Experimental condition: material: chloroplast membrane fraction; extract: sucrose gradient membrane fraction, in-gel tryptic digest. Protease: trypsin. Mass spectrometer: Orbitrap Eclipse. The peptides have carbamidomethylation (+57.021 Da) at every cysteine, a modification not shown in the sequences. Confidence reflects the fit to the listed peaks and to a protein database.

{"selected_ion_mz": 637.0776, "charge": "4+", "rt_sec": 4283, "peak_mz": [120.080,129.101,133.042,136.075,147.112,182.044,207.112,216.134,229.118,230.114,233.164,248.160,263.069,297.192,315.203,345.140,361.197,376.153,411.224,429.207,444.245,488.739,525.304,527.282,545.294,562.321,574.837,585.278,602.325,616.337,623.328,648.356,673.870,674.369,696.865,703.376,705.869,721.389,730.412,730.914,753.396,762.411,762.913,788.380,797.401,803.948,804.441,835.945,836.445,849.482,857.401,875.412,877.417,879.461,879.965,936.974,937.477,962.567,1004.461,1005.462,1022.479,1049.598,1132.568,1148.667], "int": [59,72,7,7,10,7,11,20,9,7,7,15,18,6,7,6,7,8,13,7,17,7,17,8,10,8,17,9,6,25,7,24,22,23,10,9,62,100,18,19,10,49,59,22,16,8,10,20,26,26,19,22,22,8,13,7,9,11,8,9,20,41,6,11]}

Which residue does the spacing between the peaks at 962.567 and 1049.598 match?
It works out to 87.031, which fits serine (S) (residue mass 87.032).

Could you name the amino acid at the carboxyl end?
The residue is lysine (K).

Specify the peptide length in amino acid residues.
Residue count: 23.

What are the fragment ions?
imm F: 120.080
y(1)-18: 129.101
imm Y: 136.075
y(1): 147.112
b(2): 216.134
int. VE: 229.118
int. TQ: 230.114
y(2): 248.160
int. DM(ox): 263.069
b(3)-18: 297.192
b(3): 315.203
int. TQD: 345.140
y(7)^2: 361.197
int. LDM(ox): 376.153
y(3): 411.224
b(8)-18^2: 429.207
b(4): 444.245
y(10)^2: 525.304
b(5)-18: 527.282
b(5): 545.294
y(11)^2: 574.837
y(12)^2: 648.356
y(13)-64^2: 673.870
y(13)-64^2 iso1: 674.369
y(13)-18^2: 696.865
y(7)-18: 703.376
y(13)^2: 705.869
y(7): 721.389
y(14)-64^2: 730.412
y(14)-64^2 iso1: 730.914
y(14)^2: 762.411
y(14)^2 iso1: 762.913
b(7): 788.380
y(15)-64^2: 803.948
y(15)^2: 835.945
y(15)^2 iso1: 836.445
y(8): 849.482
b(8)-18: 857.401
b(8): 875.412
y(16)^2: 879.461
y(16)^2 iso1: 879.965
y(17)^2: 936.974
y(17)^2 iso1: 937.477
y(9): 962.567
b(9)-18: 1004.461
b(9)-18 iso1: 1005.462
b(9): 1022.479
y(10): 1049.598
y(11): 1148.667

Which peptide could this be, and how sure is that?
SKVETQDSFLDM(ox)VSLKPGGVYTK
Probability correct: 0.99

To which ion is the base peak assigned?
m/z 721.389 = y(7); the last 7 residues (PGGVYTK), charge 1+.

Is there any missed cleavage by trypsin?
1 missed: after K2.

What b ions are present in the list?
b2, b3, b4, b5, b7, b8 and b9.

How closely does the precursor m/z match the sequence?
Theoretical m/z = 637.0768, thus error = +1.2 ppm.